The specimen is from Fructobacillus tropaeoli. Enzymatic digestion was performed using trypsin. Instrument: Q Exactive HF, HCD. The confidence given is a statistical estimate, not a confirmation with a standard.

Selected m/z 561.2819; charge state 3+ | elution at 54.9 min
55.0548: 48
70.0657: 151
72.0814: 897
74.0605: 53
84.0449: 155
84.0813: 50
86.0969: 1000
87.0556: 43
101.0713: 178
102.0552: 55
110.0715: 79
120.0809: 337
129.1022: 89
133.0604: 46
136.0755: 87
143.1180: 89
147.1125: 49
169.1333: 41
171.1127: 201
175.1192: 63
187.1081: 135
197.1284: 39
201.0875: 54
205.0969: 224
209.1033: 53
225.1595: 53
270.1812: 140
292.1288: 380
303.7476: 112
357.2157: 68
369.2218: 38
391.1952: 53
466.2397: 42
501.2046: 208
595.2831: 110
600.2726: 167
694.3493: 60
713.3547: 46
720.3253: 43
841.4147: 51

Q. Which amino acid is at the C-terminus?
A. Arginine (R).

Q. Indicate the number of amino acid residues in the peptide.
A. Number of residues: 13.

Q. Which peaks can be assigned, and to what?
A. 175.1192 y1; 466.2397 y3; 595.2831 y4; 694.3493 y5; 501.2046 b4; 600.2726 b5; 713.3547 b6; 841.4147 b7; 292.1288 b5-NH3++; 72.0814 V immonium; 84.0449 E-H2O immonium; 86.0969 L/I immonium; 87.0556 N immonium; 101.0713 Q immonium; 102.0552 E immonium; 120.0809 F immonium; 136.0755 Y immonium

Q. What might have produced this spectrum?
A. RDNDVLQFVEQYR
Estimated probability: 0.99
Not ruled out: -

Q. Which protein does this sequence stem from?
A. Glutamate--tRNA ligase (gltX, A0ABM9N0E0), residues 264 to 276.